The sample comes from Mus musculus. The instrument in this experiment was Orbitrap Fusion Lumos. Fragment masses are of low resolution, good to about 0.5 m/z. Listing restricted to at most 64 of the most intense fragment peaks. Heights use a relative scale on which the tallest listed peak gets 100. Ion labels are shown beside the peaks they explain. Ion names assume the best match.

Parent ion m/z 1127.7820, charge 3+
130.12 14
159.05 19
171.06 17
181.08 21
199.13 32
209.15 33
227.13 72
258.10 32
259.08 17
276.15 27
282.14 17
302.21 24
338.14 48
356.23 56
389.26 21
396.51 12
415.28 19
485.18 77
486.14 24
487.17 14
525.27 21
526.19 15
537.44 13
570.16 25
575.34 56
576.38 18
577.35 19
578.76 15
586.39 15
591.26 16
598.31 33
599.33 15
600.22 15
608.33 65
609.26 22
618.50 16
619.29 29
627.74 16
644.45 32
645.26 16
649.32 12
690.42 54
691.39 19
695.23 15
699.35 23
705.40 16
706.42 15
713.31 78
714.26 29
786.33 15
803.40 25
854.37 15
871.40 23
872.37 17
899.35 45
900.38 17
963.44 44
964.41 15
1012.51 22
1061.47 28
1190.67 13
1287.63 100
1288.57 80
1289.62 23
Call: unassigned
Precursor neutral mass: 3380.324 Da